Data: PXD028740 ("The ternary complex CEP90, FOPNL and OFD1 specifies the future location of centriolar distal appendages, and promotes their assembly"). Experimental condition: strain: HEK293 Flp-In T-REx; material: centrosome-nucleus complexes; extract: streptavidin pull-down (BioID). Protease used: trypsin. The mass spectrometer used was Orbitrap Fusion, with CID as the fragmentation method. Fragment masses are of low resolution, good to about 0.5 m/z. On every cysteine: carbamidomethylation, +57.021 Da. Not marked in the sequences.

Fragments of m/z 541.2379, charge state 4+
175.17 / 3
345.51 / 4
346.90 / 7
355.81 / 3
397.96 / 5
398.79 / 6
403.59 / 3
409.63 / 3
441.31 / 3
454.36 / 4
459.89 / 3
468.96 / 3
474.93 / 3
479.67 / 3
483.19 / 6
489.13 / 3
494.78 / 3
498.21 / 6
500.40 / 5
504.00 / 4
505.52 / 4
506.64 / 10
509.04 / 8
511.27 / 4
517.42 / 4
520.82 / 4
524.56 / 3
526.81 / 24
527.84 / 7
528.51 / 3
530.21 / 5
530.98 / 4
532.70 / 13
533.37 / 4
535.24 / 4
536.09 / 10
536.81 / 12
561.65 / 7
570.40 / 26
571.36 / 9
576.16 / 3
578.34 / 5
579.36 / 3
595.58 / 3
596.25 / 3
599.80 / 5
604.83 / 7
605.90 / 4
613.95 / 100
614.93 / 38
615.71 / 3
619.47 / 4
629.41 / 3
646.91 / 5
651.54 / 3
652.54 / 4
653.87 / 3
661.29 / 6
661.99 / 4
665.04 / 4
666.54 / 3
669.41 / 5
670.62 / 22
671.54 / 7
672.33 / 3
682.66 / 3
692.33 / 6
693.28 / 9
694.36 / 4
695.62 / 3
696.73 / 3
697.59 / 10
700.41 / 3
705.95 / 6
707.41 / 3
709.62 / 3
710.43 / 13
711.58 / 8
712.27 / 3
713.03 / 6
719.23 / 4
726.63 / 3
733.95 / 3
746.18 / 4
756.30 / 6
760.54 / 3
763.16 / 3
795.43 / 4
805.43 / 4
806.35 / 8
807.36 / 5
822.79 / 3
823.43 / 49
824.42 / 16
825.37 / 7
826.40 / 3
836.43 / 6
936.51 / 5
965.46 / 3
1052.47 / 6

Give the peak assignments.
y1 +R (175.17), y5 (707.41), y6 +E (836.43), y7 +E (965.46), y8 +S (1052.47), y8 2+ (526.81), y9 2+ +S (570.40), y10 2+ +S (613.95), y11 2+ +L (670.62), b6 (710.43), b7 +L (823.43), b8 +L (936.51), b6-NH3 (693.28), b7-NH3 (806.35), precursor-H2O 4+ (536.81), b6-NH3 isotope (694.36), b7-NH3 isotope (807.36), b7 isotope (824.42)

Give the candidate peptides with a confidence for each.
QVHDDDLLSSSEEECKDR (very strong, 99%)

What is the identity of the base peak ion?
The ion at m/z 613.95 is y10 2+, corresponding to the last 10 residues (SSSEEECKDR), charge 2+.

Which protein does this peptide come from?
Emerin (EMD, P50402), residues 133 to 150.

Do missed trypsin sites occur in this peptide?
Yes; the enzyme missed 1, after K16.